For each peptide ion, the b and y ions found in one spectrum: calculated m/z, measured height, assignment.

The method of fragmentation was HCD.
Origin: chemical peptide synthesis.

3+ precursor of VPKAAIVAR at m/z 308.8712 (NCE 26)
173.1159 3 y3++
175.1190 23 y1
197.1284 6 b2
229.6579 2 y4++
234.1525 2 b5++
246.1561 35 y2
340.2287 3 b7++
345.2245 59 y3
364.7425 22 y7++
396.2605 4 b4
413.2689 63 y8++
458.3085 10 y4
467.2976 17 b5
529.3456 27 y5
580.3817 12 b6
600.3828 100 y6
728.4777 20 y7

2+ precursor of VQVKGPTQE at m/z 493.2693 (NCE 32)
148.0604 32 y1
228.1343 93 b2
276.1190 11 y2
327.2027 12 b3
474.2195 12 y4
531.2409 41 y5
659.3359 45 y6
710.4196 12 b7
758.4043 100 y7
886.4629 18 y8

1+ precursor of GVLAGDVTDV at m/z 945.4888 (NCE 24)
270.1812 16 b3
334.1609 11 y3
341.2183 10 b4
513.2667 33 b6
605.2777 18 y6
612.3351 100 b7
676.3148 25 y7
713.3828 42 b8
789.3989 29 y8
828.4098 54 b9